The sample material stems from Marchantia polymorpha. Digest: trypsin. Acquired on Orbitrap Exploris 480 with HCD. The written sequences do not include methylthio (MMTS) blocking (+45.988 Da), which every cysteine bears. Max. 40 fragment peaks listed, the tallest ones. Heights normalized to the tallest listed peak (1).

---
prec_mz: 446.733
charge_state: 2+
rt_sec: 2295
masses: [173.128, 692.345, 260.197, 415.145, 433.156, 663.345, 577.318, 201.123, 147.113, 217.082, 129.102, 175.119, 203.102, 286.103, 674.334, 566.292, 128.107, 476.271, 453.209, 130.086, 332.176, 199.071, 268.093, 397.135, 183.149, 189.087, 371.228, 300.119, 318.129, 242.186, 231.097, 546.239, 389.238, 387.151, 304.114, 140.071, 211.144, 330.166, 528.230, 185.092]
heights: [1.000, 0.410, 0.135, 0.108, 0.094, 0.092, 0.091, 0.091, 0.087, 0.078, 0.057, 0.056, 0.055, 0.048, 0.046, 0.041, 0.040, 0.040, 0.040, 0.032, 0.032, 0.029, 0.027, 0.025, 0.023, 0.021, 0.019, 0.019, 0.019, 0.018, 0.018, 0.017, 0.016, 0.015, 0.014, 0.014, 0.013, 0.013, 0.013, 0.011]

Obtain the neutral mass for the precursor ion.
Taking the proton mass 1.00728 off the m/z and then multiplying by 2 gives 891.451 Da.

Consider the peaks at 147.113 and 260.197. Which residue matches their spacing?
gap=113.084; residue=leucine or isoleucine (L/I); residue mass=113.084

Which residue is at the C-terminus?
Lysine, i.e. K.

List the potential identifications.
1. SIDTSEIK [very strong, 99%]

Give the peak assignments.
a2+ at 173.13 | y6+ at 692.35 | y2+ at 260.20 | internal DTSE at 433.16 | y5+ at 577.32 | b2+ at 201.12 | y1+ at 147.11 | internal DT at 217.08 | y1-H2O+ at 129.10 | internal DTS-H2O at 286.10 | y6-H2O+ at 674.33 | y4+ at 476.27 | y1-NH3+ at 130.09 | internal DT-H2O at 199.07 | internal TS at 189.09 | y3-H2O+ at 371.23 | internal TSE-H2O at 300.12 | internal TSE at 318.13 | y2-H2O+ at 242.19 | y3+ at 389.24 | internal DTS at 304.11 | internal IDT at 330.17

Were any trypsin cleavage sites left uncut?
Count: 0.

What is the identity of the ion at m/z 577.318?
m/z 577.318: y5+, the last 5 residues (TSEIK), charge 1+.

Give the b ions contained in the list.
b2.